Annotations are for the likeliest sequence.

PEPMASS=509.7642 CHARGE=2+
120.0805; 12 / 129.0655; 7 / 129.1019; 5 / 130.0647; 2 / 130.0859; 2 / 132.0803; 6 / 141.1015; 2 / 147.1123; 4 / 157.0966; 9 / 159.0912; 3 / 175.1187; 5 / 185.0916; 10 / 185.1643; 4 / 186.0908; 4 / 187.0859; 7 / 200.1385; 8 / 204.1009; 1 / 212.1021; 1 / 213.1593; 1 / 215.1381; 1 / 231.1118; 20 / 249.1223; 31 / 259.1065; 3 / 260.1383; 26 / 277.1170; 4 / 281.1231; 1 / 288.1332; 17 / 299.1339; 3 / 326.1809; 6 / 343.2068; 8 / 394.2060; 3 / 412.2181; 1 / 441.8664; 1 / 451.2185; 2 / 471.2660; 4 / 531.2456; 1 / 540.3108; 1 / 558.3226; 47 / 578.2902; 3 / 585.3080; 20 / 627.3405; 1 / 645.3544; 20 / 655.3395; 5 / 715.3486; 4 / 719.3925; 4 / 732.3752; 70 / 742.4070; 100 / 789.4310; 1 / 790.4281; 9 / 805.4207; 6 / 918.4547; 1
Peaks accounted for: immonium F at 120.0805, y1-H2O at 129.1019, y1-NH3 at 130.0859, y1 at 147.1123, int(PS-CO) at 157.0966, int(PS) at 185.0916, int(PN) at 212.1021, a2 at 249.1223, b2-H2O at 259.1065, b2 at 277.1170, int(SPN-H2O) at 281.1231, int(SPN) at 299.1339, int(PNSL) at 412.2181, y5-H2O at 540.3108, y5 at 558.3226, y6-H2O at 627.3405, y6 at 645.3544, y7 at 742.4070
Peptide call: EFPSPNSLK 0.99
Modifications: none | Formula: C46H71N11O15 | Share of listed intensity explained: 50% | Stretches of unproven order: E1-F2, P5-L8

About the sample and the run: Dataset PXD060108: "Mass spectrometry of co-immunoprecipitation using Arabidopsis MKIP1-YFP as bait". Organism: Arabidopsis thaliana. Sample details: strain: Col-0; extract: anti-YFP co-immunoprecipitate. Cleavage enzyme: trypsin. The experiment used Q Exactive as its mass spectrometer. Processing: isotope clusters collapsed and converted to charge 1; other peaks left as measured.